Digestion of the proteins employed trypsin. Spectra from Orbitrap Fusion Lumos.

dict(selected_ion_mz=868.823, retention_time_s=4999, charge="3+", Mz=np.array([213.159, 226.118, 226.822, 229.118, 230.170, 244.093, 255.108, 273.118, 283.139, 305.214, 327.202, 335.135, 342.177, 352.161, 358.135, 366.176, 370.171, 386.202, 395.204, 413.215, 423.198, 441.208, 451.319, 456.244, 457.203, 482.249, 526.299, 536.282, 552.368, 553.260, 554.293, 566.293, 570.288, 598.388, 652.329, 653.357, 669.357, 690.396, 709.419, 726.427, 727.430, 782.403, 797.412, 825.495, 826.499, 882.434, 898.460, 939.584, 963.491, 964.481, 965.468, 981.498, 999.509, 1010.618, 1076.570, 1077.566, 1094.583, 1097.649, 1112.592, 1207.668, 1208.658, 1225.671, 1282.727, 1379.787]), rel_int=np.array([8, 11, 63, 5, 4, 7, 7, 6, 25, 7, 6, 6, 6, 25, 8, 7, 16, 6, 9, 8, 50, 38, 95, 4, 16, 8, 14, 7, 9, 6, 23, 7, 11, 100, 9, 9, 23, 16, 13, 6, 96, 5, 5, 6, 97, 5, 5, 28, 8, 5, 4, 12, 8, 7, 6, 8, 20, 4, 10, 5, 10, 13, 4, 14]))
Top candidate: LVNENVQTTLIPAGGSAIVEFK(tmtpro), probability 99%
Share of listed intensity explained: 71%
Bond coverage: 18 of 21
Taxon: Bdellovibrio bacteriovorus
Fragment annotation:
| m/z | ion |
|---|---|
| 213.159 | b2 |
| 226.118 | internal PAG |
| 229.118 | internal VE |
| 244.093 | internal NE |
| 273.118 | internal AGGS |
| 283.139 | internal PAGG |
| 305.214 | whole tag |
| 327.202 | b3 |
| 342.177 | internal NVQ |
| 358.135 | internal NEN |
| 370.171 | internal PAGGS |
| 441.208 | internal PAGGSA |
| 451.319 | y1 |
| 456.244 | b4 |
| 457.203 | internal VNEN |
| 553.260 | b5-NH3 |
| 570.288 | b5 |
| 598.388 | y2 |
| 652.329 | b6-NH3 |
| 669.357 | b6 |
| 690.396 | y11^2 |
| 709.419 | y3-H2O |
| 727.430 | y3 |
| 797.412 | b7 |
| 826.499 | y4 |
| 898.460 | b8 |
| 939.584 | y5 |
| 981.498 | b9-H2O |
| 999.509 | b9 |
| 1010.618 | y6 |
| 1094.583 | b10-H2O |
| 1097.649 | y7 |
| 1112.592 | b10 |
| 1207.668 | b11-H2O |
| 1208.658 | b11-NH3 |
| 1225.671 | b11 |
| 1282.727 | y10 |
| 1379.787 | y11 |